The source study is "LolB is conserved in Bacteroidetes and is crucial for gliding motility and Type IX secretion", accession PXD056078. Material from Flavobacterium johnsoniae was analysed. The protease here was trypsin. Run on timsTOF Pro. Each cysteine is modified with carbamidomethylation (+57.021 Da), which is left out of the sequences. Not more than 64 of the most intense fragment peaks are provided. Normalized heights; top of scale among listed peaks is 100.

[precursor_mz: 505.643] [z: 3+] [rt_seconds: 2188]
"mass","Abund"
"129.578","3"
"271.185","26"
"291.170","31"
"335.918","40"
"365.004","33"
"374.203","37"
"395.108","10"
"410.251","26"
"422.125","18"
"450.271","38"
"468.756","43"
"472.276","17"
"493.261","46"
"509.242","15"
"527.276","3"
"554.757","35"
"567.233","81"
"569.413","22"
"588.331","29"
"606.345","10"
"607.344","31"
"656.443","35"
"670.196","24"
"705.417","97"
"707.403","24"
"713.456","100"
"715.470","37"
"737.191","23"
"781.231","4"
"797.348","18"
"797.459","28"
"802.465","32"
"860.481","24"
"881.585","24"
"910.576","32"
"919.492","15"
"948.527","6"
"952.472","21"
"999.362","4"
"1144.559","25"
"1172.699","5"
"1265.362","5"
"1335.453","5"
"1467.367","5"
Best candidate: LKITLSGPVITTGSK [0.99]
Molecular formula: C68H123N17O21
Theoretical neutral mass: 1513.9079 Da
Matched intensity: 37%
Bonds covered: 7 of 14
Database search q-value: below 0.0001
Protein: Lipoprotein (SAMN05444388_103246, A0A1M5KWX8)
Location: 107-121
Organism: Flavobacterium johnsoniae
Neutral mass: 1513.907 Da
Order not shown by the fragments: L1-L5, G13-K15
Fragment annotation: y(3) 291.170, y(5) 493.261, y(6) 606.345, y(7) 705.417, y(8) 802.465, b(5) 569.413, b(6) 656.443, b(7) 713.456, y(4)-H2O 374.203, y(6)-H2O 588.331